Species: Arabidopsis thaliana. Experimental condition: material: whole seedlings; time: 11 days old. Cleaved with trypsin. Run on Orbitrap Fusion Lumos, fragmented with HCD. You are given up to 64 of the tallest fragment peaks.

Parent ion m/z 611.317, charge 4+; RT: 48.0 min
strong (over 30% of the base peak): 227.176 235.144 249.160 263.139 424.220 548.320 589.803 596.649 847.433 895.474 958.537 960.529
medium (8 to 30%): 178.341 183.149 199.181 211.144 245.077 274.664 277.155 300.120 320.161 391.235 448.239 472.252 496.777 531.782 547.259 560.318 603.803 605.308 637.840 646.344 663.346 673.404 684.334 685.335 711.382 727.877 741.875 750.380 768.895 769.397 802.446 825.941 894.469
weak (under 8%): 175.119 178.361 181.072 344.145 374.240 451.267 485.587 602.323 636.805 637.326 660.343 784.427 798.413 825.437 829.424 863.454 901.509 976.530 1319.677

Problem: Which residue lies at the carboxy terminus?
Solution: Residue: arginine (R).

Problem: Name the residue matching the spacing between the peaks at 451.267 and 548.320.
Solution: The spacing of 97.053 matches proline (P), whose residue mass is 97.053.

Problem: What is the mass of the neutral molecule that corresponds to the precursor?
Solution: 2441.239 Da, which is the difference m/z − 1.00728 multiplied by 4.

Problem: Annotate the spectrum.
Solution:
y4 548.320
y7 847.433
a2 249.160
y7++ 424.220
y6 750.380
b11++ 685.335
y4++ 274.664
b2 277.155
internal PSD 300.120
y8-NH3++ 472.252
y5 663.346
b12++ 741.875
y7-H2O 829.424
internal DEV 344.145
y1 175.119
y3 451.267
b10++ 636.805
b13++ 798.413

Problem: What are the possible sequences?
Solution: YIDEVWSHKNPILPSDPYLR (secure)

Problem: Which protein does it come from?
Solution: Glutathione S-transferase U19 (GSTU19, Q9ZRW8), residues 73 to 92.